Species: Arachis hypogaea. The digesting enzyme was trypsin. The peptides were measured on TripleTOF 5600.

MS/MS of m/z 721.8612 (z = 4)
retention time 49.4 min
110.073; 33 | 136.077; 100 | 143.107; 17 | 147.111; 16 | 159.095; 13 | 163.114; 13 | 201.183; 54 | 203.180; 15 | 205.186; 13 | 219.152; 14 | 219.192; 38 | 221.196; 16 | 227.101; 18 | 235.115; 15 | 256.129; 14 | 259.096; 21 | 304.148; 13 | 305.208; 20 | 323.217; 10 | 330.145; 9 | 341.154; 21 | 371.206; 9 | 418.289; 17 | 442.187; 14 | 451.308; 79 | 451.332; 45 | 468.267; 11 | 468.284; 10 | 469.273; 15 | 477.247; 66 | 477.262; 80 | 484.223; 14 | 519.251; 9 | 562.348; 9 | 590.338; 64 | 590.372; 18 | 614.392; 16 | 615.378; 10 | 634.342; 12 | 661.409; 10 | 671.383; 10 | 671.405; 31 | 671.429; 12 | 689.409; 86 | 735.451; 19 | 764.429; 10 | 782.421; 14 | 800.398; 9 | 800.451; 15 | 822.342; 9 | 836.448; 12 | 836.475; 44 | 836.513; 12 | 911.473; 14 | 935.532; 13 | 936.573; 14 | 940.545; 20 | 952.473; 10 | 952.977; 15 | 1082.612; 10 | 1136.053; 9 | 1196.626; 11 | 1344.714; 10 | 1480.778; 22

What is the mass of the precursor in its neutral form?
Applying (m/z − 1.00728) × 4 yields 2883.416 Da.

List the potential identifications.
(itraq8)-GDLVFVFNFHPENTYEGYK(itraq8)
Chance of being right: 99%

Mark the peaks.
136.077 is Y immonium | 689.409 is b(4) | 477.262 is b(2) | 590.338 is b(3) | 836.475 is b(5) | 110.073 is H immonium | 671.405 is y(3) | 1480.778 is b(10) | 614.392 is y(2) | 800.451 is y(4) | 952.977 is b(14)-NH3^2 | 782.421 is y(4)-H2O | 1082.612 is b(7) | 952.473 is b(14)-H2O^2 | 562.348 is a(3) | 1136.053 is b(17)^2

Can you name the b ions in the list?
b2, b3, b4, b5, b7, b10 and b17.

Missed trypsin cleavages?
Zero missed sites.